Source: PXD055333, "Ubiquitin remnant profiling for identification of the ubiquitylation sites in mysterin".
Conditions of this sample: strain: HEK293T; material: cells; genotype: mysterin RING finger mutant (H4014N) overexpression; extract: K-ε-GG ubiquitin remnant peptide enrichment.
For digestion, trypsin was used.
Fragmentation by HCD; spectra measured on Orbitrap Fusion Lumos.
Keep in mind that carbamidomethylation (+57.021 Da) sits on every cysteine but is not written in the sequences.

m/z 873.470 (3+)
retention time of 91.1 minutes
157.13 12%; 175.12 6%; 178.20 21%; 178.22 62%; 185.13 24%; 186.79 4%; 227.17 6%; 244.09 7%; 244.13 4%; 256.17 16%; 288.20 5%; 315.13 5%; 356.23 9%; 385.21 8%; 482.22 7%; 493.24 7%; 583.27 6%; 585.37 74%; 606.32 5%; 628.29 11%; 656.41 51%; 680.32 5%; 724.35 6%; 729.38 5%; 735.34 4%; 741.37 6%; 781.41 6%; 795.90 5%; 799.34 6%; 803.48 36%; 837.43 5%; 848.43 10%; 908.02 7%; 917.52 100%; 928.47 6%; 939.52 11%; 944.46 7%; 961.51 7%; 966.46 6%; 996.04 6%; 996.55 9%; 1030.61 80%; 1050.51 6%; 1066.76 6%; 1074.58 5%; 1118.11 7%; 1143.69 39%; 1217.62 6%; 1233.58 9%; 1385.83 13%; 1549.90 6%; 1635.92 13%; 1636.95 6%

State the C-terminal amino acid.
Arginine, written R.

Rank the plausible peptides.
IAAENELNQSYK[+114.0429]IINFAPSLLR, confident, 99%

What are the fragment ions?
- y8, 917.52
- y9, 1030.61
- y5, 585.37
- y6, 656.41
- y10, 1143.69
- y7, 803.48
- b2, 185.13
- b3, 256.17
- y13, 1635.92
- y11, 1385.83
- a2, 157.13
- b6, 628.29
- y15²⁺, 939.52
- b11, 1233.58
- int. K[+114.0429]I, 356.23
- b4, 385.21
- int. SYK[+114.0429], 493.24
- b5-NH3, 482.22
- int. EN, 244.09
- int. II, 227.17
- y1, 175.12
- b7-NH3, 724.35
- int. AEN, 315.13
- y2, 288.20

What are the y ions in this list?
y1, y2, y5, y6, y7, y8, y9, y10, y11, y13 and y15.

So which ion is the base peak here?
That's y8 at m/z 917.52, in other words the last 8 residues (NFAPSLLR), charge 1+.

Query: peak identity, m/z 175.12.
Ion y1 is the peak at m/z 175.12: the last residue (R), charge 1+.

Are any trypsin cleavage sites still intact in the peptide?
No missed cleavages.